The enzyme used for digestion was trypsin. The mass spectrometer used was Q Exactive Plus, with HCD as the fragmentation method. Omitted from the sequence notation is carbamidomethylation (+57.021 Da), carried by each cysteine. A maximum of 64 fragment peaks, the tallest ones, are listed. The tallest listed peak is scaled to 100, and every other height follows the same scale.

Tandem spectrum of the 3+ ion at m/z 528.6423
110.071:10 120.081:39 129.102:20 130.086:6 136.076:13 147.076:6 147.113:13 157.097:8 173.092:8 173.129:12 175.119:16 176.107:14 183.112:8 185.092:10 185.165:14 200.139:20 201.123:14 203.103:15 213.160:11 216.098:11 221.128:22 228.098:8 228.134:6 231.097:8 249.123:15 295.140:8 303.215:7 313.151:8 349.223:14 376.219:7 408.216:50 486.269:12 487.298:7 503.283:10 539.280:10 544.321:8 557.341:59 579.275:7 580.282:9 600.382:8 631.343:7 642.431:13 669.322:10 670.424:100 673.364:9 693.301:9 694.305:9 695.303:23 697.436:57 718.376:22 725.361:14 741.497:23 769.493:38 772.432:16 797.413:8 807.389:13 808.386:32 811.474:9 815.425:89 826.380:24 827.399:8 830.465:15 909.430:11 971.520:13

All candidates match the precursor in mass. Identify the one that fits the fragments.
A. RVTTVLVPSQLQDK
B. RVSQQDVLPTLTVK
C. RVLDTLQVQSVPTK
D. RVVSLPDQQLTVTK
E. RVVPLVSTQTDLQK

Which one? A, RVTTVLVPSQLQDK.

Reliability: 0.99
Peak identities: 670.424 -> b6 | 815.425 -> y7 | 557.341 -> b5 | 408.216 -> y7^2 | 120.081 -> b2-17^2 | 769.493 -> b7 | 741.497 -> a7 | 718.376 -> y6 | 221.128 -> b4-17^2 | 129.102 -> y1-18 | 203.103 -> internal TT | 185.165 -> internal VL-28 | 201.123 -> internal VT | 147.113 -> y1 | 642.431 -> a6 | 173.129 -> internal VT-28 | 213.160 -> internal VL | 216.098 -> internal SQ | 185.092 -> internal PS | 669.322 -> internal PSQLQD | 503.283 -> y4 | 157.097 -> internal PS-28 | 797.413 -> y7-18 | 183.112 -> internal VT-18 | 313.151 -> internal PSQ | 295.140 -> internal PSQ-18 | 631.343 -> y5 | 130.086 -> y1-17